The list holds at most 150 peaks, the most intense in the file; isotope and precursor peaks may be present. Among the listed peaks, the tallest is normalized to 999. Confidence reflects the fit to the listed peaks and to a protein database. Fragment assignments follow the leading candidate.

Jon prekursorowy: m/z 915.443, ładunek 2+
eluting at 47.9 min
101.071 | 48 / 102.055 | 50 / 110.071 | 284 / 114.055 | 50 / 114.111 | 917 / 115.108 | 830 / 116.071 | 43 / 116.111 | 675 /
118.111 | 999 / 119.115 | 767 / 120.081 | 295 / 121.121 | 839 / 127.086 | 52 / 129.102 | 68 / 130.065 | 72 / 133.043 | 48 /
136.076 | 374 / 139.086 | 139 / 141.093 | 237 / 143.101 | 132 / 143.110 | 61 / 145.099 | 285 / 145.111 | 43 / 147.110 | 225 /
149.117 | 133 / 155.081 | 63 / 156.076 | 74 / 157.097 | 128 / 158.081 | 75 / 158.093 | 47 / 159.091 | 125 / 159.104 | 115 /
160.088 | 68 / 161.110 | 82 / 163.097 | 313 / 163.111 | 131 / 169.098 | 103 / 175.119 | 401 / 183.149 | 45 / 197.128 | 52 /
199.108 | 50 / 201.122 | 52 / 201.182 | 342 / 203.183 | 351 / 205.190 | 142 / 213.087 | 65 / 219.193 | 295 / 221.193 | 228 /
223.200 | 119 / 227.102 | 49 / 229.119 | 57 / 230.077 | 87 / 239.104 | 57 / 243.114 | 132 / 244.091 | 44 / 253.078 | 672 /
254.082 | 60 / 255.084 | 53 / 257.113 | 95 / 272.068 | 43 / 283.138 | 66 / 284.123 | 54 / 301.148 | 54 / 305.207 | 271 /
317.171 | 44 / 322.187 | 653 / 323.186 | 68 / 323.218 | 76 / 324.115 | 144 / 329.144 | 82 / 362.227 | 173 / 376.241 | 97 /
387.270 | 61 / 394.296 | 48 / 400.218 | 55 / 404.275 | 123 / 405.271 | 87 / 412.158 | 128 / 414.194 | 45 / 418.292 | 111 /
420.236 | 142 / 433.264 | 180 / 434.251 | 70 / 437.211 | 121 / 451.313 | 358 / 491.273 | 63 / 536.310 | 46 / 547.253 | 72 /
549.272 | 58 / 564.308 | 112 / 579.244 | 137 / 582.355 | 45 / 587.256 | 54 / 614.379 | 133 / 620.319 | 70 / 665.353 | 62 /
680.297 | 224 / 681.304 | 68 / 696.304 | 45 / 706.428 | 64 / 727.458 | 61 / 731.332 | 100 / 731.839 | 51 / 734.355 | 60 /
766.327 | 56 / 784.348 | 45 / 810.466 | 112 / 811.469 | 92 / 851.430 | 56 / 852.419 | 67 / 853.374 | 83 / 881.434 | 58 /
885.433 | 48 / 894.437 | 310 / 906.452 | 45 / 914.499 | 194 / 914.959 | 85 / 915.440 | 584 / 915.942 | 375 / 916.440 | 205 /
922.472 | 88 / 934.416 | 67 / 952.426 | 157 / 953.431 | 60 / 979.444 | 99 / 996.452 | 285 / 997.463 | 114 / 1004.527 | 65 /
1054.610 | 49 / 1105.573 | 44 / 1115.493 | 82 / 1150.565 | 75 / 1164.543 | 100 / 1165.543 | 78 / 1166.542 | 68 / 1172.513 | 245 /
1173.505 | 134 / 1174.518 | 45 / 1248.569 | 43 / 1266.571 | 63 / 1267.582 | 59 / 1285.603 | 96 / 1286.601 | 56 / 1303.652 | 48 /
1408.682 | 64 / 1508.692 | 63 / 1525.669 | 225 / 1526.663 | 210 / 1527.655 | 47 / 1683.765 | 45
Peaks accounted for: 101.071 is immonium Q, 114.111 is reporter ion, 115.108 is reporter ion, 116.111 is reporter ion, 118.111 is reporter ion, 119.115 is reporter ion, 121.121 is reporter ion, 158.093 is y1-NH3, 159.091 is immonium W, 175.119 is y1, 322.187 is y2, 362.227 is b1, 405.271 is a2, 433.264 is b2, 437.211 is y3, 536.310 is a3, 564.308 is b3, 665.353 is b4, 680.297 is y5, 681.304 is y5 isotope, 851.430 is b5, 915.440 is p(2+), 915.942 is p(2+) isotope, 916.440 is p(2+) 2nd isotope, 922.472 is b6, 979.444 is y8, 1150.565 is b8, 1248.569 is y10-H2O, 1266.571 is y10, 1267.582 is y10 isotope, 1508.692 is b11
First choice: (+304.21)-GAMTWAIDQDDFR
Probability correct: 0.99
Alternative assignments: none
Calculated mass: 1828.8721 Da
Matched intensity: 40%
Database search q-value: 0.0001
Measured neutral mass: 1828.871 Da
Stretches of unproven order: I7-D8, Q9-D10

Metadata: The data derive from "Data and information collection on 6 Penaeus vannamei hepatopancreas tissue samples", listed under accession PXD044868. organism=Penaeus vannamei. Sample details: material: hepatopancreas; treatment: white spot syndrome virus infection; time: 12 h post infection. Digestion protease: trypsin. Spectra were acquired on Q Exactive HF.